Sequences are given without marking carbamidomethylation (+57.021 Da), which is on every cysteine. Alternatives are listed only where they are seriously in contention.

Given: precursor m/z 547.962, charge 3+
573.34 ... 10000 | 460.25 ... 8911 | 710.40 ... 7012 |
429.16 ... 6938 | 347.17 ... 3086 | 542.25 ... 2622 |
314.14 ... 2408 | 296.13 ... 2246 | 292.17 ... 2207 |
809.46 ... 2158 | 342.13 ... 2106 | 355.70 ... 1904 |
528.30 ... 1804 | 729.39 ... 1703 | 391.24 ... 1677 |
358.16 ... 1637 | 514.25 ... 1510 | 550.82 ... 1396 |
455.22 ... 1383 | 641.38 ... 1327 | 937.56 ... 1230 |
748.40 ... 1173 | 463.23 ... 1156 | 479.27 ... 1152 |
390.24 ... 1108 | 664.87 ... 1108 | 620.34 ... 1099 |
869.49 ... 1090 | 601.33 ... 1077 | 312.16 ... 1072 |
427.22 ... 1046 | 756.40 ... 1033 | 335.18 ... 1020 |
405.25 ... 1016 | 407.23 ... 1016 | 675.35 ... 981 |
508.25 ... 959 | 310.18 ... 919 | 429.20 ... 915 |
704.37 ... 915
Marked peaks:
292.17 int(YK)
296.13 b3-H2O
314.14 b3
342.13 int(PED)
347.17 y3
355.70 y6^2
358.16 int(EDI)
391.24 int(YKV)
405.25 int(IYK)
429.16 b4
455.22 int(PEDI)
460.25 y4
479.27 int(HLID)
514.25 a5
528.30 int(YKVH)
542.25 b5
550.82 y9^2
573.34 y5
664.87 y11^2
710.40 y6
729.39 y12^2
809.46 y7
937.56 y8
Candidates:
#1 SPEDIYKVHLIDGR [firm, 99%]
Chemical formula: C73H116N20O23
Intensity explained: 79%
Cleavages seen: 10 of 13
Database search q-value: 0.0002
Protein: 26S proteasome non-ATPase regulatory subunit 2 homolog (LOC123403294, F2DQ10)
Measured neutral mass: 1640.864 Da

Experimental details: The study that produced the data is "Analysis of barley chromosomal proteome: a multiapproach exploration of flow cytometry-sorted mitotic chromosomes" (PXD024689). Biological source: Hordeum vulgare. The study characterises the proteome of barley mitotic metaphase chromosomes purified by flow cytometric sorting, testing several nuclease-assisted protein extraction and peptide fractionation protocols. Enrichment of chromosomal proteins was assessed against the original root-tip homogenate and the chromosome-depleted fraction. Experimental condition: strain: Morex. Digestion protease: trypsin. Mass spectrometer used: maXis.